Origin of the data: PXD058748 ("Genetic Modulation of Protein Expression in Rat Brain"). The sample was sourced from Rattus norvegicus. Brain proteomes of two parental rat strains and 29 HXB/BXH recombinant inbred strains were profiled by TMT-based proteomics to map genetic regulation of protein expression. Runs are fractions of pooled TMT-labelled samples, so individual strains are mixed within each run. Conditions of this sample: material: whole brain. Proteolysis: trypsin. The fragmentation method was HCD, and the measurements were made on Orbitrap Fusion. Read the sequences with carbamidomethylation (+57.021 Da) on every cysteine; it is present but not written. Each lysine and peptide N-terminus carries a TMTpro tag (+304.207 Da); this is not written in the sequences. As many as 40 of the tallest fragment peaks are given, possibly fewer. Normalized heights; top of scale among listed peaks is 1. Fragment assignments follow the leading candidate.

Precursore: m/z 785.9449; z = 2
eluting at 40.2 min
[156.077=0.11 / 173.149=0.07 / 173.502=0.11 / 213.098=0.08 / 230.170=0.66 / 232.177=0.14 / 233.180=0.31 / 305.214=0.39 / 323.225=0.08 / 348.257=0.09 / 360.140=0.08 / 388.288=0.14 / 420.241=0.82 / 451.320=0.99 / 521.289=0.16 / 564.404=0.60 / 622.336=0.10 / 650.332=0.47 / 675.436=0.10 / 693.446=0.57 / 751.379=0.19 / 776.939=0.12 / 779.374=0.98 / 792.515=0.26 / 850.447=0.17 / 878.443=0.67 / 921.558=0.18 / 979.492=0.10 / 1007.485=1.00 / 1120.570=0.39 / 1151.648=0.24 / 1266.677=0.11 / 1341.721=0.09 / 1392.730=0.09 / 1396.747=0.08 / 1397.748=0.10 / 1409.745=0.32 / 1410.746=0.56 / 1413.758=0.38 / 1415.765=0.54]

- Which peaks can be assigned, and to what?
  451.320 is y1 +K, 564.404 is y2 +L, 693.446 is y3 +E, 792.515 is y4 +V, 921.558 is y5 +E, 1151.648 is y7 +TE, 420.241 is b1 +D, 521.289 is b2 +T, 650.332 is b3 +E, 779.374 is b4 +E, 878.443 is b5 +V, 1007.485 is b6 +E, 1120.570 is b7 +L, 675.436 is y3-H2O, 622.336 is a3, 751.379 is a4, 850.447 is a5, 979.492 is a6, 776.939 is precursor-H2O²⁺, 360.140 is TEE internal, 305.214 is cleaved tag

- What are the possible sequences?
  * DTEEVELK (high)

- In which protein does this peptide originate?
  SEC63 homolog, protein translocation regulator (Sec63, A0A8I5ZYJ9), residues 675 to 682.

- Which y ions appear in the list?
  y1, y2, y3, y4, y5 and y7.

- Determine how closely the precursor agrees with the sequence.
  By calculation the m/z is 785.9446, which means an error of +0.3 ppm.

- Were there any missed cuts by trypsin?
  No missed sites.